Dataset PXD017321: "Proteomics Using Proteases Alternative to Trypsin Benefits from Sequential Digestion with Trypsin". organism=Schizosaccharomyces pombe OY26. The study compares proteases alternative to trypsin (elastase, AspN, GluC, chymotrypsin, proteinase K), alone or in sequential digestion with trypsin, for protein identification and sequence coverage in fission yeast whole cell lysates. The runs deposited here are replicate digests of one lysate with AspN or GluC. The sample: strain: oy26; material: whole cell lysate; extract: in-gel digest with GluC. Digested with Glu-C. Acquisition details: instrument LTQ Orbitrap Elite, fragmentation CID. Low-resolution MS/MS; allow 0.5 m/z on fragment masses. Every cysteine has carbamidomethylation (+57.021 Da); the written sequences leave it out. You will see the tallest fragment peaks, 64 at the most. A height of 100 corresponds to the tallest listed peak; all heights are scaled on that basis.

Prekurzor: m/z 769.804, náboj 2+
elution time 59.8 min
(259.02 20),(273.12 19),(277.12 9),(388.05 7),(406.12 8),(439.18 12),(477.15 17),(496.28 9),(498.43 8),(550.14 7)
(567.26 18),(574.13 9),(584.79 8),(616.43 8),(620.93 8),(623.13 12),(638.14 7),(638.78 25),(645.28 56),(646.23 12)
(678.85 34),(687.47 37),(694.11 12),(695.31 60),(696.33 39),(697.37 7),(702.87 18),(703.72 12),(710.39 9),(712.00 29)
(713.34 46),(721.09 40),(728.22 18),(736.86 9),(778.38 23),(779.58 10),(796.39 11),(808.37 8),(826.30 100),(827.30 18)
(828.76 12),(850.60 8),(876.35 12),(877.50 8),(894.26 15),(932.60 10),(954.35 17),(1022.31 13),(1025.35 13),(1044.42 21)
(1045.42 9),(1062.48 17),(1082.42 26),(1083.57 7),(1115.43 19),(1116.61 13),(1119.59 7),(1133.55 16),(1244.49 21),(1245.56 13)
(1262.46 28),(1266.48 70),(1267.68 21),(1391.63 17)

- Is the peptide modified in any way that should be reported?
  Yes, as follows: phosphorylation on T9.

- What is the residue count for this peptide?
  15 residues.

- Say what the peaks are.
  - y7, 826.30
- y12, 1266.48
- b8-H2O, 695.31
- y6, 645.28
- b8, 713.34
- prec-H3PO4++, 721.09
- b13, 1262.46
- y10, 1082.42
- b11-H2O, 1044.42
- y12 isotope, 1267.68
- b13-H2O, 1244.49
- b3, 273.12
- b12-H2O, 1115.43
- b7-H2O, 567.26
- y7 isotope, 827.30
- b14, 1391.63
- y4, 477.15
- y8, 954.35
- b11, 1062.48
- b12, 1133.55
- b9, 894.26
- y9, 1025.35
- b12-H2O isotope, 1116.61
- b13-H2O isotope, 1245.56
- b9-H2O, 876.35
- b5-H2O, 439.18
- y6 isotope, 646.23
- b9-H3PO4, 796.39
- b6-H2O, 496.28
- y2, 277.12
- b9-H2O isotope, 877.50
- y3, 406.12
- y7-H2O, 808.37
- y3-H2O, 388.05
- y10 isotope, 1083.57

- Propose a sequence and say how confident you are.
  GNTPSGAQT(+79.97)PAAEEE, probability 99%

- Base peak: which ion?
  At m/z 826.30 the ion is y7, which denotes the last 7 residues (TPAAEEE), charge 1+.

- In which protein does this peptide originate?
  Ribosome-associated protein oga1 (oga1, O42914), residues 158 to 172.